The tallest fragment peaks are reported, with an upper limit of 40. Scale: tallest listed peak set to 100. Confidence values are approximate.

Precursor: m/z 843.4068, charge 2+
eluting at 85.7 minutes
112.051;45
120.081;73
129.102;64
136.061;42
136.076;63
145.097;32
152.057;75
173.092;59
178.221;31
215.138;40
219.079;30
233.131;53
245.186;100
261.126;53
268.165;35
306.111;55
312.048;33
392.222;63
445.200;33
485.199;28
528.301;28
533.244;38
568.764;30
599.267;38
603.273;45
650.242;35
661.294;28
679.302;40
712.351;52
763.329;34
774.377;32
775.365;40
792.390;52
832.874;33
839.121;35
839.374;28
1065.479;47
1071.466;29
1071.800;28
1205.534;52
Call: TAANSSFLTDGASAM[Oxidation]LI
Assignment confidence: very likely, 90%
Molecular formula: C71H116N18O27S | Monoisotopic mass: 1684.7978 Da | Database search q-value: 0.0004 | From protein: Trifunctional enzyme subunit beta, mitochondrial (HADHB, P55084) | Order taken from the database: T1-A2, A3-S5, S6-F7, T9-G11, A12-A14
Explained peaks: y(2) at 245.186; y(3) at 392.222; b(2) at 173.092; b(5) at 445.200; b(7) at 679.302; b(8) at 792.390; b(11) at 1065.479; b(7)-H2O at 661.294; b(8)-H2O at 774.377; b(8)-NH3 at 775.365; b(13)-H2O at 1205.534; a(2) at 145.097; internal SAM[Oxidation] at 306.111; immonium F at 120.081

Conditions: The sample originates from Homo sapiens. Recorded for this sample: extract: HLA-I bound peptides (immunoprecipitation). Prep note: protease digestion skipped. Instrument: Orbitrap Fusion Lumos; fragmentation: HCD.